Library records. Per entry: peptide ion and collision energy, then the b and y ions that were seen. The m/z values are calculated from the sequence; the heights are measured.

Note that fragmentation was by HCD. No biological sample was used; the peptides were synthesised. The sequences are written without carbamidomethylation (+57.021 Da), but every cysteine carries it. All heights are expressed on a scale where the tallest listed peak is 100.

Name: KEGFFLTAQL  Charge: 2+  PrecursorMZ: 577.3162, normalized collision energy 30
[132.102,100] y1+ | [258.145,5] b2+ | [260.160,22] y2+ | [331.198,6] y3+ | [412.221,9] b7++ |
[545.329,6] y5+ | [609.303,11] b5+ | [722.387,27] b6+ | [894.472,27] b8+ | [1022.531,27] b9+

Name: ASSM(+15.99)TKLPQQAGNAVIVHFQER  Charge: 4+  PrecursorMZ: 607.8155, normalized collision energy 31
[159.076,37] b2+ | [175.119,40] y1+ | [246.108,7] b3+ | [358.677,40] y5++ | [408.212,17] y6++ |
[432.220,19] y3+ | [464.754,21] y7++ | [480.745,7] b9++ | [514.288,27] y8++ | [544.774,11] b10++ |
[549.806,8] y9++ | [579.289,61] y4+ | [580.292,32] b11++ | [635.339,44] y11++ | [670.857,36] y12++ |
[701.343,19] b14++ | [716.347,100] y5+ | [728.385,9] y19+++ | [735.371,45] b7+ | [815.416,74] y6+ |
[847.442,34] y15++ | [928.500,74] y7+ | [960.482,17] b9+ | [1027.568,29] y8+

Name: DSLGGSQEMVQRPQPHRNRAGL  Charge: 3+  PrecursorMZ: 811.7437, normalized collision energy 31
[316.150,10] b3+ | [373.172,8] b4+ | [460.762,9] y8++ | [530.305,6] y5+ | [573.318,39] y10++ |
[651.369,10] y11++ | [715.398,9] y12++ | [764.932,10] y13++ | [830.452,38] y14++ | [894.974,14] y15++ |
[959.003,14] y16++ | [1002.519,17] y17++ | [1031.030,19] y18++ | [1059.540,100] y19++ | [1116.082,9] y20++

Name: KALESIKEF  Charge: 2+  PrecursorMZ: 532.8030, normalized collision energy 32
[166.086,59] y1+ | [200.139,29] b2+ | [295.129,17] y2+ | [313.223,23] b3+ | [423.224,89] y3+ |
[433.237,7] y7++ | [442.266,31] b4+ | [450.263,75] b8++ | [529.298,30] b5+ | [536.308,15] y4+ |
[623.340,28] y5+ | [642.382,100] b6+ | [752.383,23] y6+ | [770.477,51] b7+ | [865.467,46] y7+ |
[899.520,13] b8+ | [936.504,51] y8+

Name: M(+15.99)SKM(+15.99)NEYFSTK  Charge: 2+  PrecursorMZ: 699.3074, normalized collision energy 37
[147.113,61] y1+ | [235.075,22] b2+ | [248.160,63] y2+ | [335.193,100] y3+ | [363.170,15] b3+ |
[482.261,33] y4+ | [582.274,11] y9++ | [625.790,11] y10++ | [645.324,38] y5+ | [753.291,12] b6+ |
[774.367,14] y6+ | [888.410,46] y7+ | [1035.445,12] y8+

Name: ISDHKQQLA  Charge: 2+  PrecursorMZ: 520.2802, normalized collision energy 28
[201.123,16] b2+ | [203.139,23] y2+ | [355.185,10] b6++ | [362.709,21] y6++ | [419.214,49] b7++ |
[420.222,40] y7++ | [463.738,99] y8++ | [475.756,100] b8++ | [581.304,6] b5+ | [587.351,13] y5+ |
[709.363,12] b6+ | [724.410,11] y6+ | [837.421,44] b7+ | [839.437,13] y7+ | [926.469,21] y8+

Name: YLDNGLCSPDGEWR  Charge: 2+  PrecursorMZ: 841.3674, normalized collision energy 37
[175.119,22] y1+ | [277.155,13] b2+ | [361.198,56] y2+ | [392.182,9] b3+ | [490.241,3] y3+ |
[506.225,1] b4+ | [547.262,100] y4+ | [563.246,5] b5+ | [662.289,7] y5+ | [676.330,1] b6+ |
[759.342,46] y6+ | [846.374,40] y7+ | [1006.405,63] y8+ | [1119.489,13] y9+ | [1176.510,21] y10+ |
[1290.553,13] y11+ | [1405.580,15] y12+ | [1518.664,1] y13+

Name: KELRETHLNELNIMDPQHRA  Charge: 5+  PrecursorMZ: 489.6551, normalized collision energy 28
[246.156,5] y2+ | [304.667,100] y5++ | [362.180,11] y6++ | [374.540,9] b9+++ | [383.215,26] y3+ |
[417.554,32] b10+++ | [427.701,29] y7++ | [447.743,14] b7++ | [455.249,12] b11+++ | [484.243,25] y8++ |
[493.263,25] b12+++ | [504.285,7] b8++ | [511.274,14] y4+ | [541.264,33] y9++ | [561.307,12] b9++ |
[597.806,12] y10++ | [608.326,59] y5+ | [625.828,51] b10++ | [682.370,18] b11++ | [719.349,28] y12++ |
[723.353,20] y6+ | [739.392,54] b12++ | [795.934,7] b13++ | [854.394,10] y7+

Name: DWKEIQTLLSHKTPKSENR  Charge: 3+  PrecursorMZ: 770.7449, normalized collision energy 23
[175.119,21] y1+ | [289.162,38] y2+ | [302.114,27] b2+ | [416.220,13] y7++ | [430.208,15] b3+ |
[548.797,13] y9++ | [559.251,29] b4+ | [592.313,13] y10++ | [648.855,12] y11++ | [672.335,18] b5+ |
[705.397,9] y12++ | [730.384,49] y6+ | [740.401,51] b12++ | [755.920,24] y13++ | [790.925,30] b13++ |
[819.950,55] y14++ | [831.432,24] y7+ | [876.492,70] y15++ | [941.013,100] y16++ | [1005.061,38] y17++ |
[1011.536,19] b17++ | [1068.558,17] b18++

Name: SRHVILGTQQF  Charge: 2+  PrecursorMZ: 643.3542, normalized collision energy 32
[166.086,28] y1+ | [244.140,13] b2+ | [294.145,18] y2+ | [297.180,11] b5++ | [353.722,14] b6++ |
[381.199,14] b3+ | [382.232,9] b7++ | [422.203,4] y3+ | [432.756,13] b8++ | [480.268,49] b4+ |
[496.785,8] b9++ | [560.815,10] b10++ | [580.273,5] y5+ | [593.352,100] b5+ | [693.357,3] y6+ |
[706.436,87] b6+ | [763.457,37] b7+ | [806.441,5] y7+ | [864.505,34] b8+ | [992.564,66] b9+ |
[1120.622,6] b10+

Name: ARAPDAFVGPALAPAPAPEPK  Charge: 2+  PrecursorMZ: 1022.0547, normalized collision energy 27
[147.113,3] y1+ | [228.146,4] b2+ | [244.166,100] y2+ | [299.183,6] b3+ | [470.261,83] y4+ |
[511.262,47] b5+ | [527.277,1] b11++ | [541.298,5] y5+ | [582.299,3] b6+ | [583.819,4] b12++ |
[619.338,4] b13++ | [638.351,63] y6+ | [703.383,2] b15++ | [709.388,5] y7+ | [729.368,7] b7+ |
[787.428,4] b17++ | [806.441,49] y8+ | [828.436,17] b8+ | [835.954,2] b18++ | [877.478,18] y9+ |
[885.458,8] b9+ | [900.476,10] b19++ | [1053.548,6] b11+ | [1158.652,6] y12+ | [1166.632,18] b12+ |
[1215.673,15] y13+ | [1237.669,46] b13+ | [1314.742,5] y14+ | [1334.722,2] b14+ | [1405.759,48] b15+ |
[1461.810,3] y15+ | [1502.811,1] b16+ | [1532.847,17] y16+ | [1573.849,46] b17+ | [1799.944,23] b19+ |
[1815.964,3] y19+

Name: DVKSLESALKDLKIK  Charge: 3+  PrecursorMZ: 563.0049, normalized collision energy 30
[147.113,24] y1+ | [215.103,12] b2+ | [260.197,15] y2+ | [343.198,3] b3+ | [372.753,6] y6++ |
[380.198,2] b7++ | [388.292,3] y3+ | [429.295,5] y7++ | [430.230,3] b4+ | [464.813,4] y8++ |
[501.376,12] y4+ | [508.329,19] y9++ | [536.306,2] b10++ | [543.314,4] b5+ | [572.850,6] y10++ |
[593.819,9] b11++ | [616.403,17] y5+ | [629.392,13] y11++ | [650.361,3] b12++ | [672.356,6] b6+ |
[672.909,100] y12++ | [714.409,15] b13++ | [736.956,85] y13++ | [744.498,14] y6+ | [759.388,3] b7+ |
[770.951,16] b14++ | [830.425,8] b8+ | [857.582,6] y7+ | [928.619,2] y8+ | [943.509,3] b9+ |
[1015.651,2] y9+ | [1144.694,2] y10+

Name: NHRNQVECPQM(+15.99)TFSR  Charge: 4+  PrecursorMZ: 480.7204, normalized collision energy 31
[175.119,9] y1+ | [252.109,4] b2+ | [255.637,1] y4++ | [262.151,14] y2+ | [325.660,12] b5++ |
[375.194,14] b6++ | [408.210,2] b3+ | [409.219,32] y3+ | [439.715,36] b7++ | [441.711,3] y7++ |
[470.872,2] b11+++ | [510.267,46] y4+ | [519.730,100] b8++ | [522.253,1] b4+ | [568.257,5] b9++ |
[632.286,10] b10++ | [650.312,4] b5+ | [657.302,23] y5+ | [749.380,5] b6+ | [785.361,2] y6+ |
[878.423,10] b7+ | [1038.453,5] b8+ | [1171.487,1] y9+